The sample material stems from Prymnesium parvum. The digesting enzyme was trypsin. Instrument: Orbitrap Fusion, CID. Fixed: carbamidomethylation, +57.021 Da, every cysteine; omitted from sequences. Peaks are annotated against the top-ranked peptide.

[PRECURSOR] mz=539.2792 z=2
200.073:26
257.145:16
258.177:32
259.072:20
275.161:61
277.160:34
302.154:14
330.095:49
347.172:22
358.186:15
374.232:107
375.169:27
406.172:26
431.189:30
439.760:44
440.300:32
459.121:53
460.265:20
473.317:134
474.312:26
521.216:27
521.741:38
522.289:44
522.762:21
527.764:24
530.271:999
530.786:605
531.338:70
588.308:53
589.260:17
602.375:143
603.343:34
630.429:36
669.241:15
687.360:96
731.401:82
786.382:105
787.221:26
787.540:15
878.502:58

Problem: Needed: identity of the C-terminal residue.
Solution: Lysine (K).

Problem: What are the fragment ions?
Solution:
ion	m/z
y2 +QK	275.161
y3 +V	374.232
y4 +V	473.317
y6 +EE	731.401
b3 +QAF	347.172
b7-NH3	786.382
p-H2O++	530.271
p-NH3++	530.786
y4 M+1	474.312

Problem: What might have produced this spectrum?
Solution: QAFEEVVQK
ID confidence: high, 99%
Other contenders: none

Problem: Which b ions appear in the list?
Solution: b3.

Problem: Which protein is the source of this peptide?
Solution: Uncharacterized protein (AB1Y20_018665, A0AB34JQK9), residues 162 to 170.

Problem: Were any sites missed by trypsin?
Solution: None.

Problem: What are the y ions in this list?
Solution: y2, y3, y4 and y6.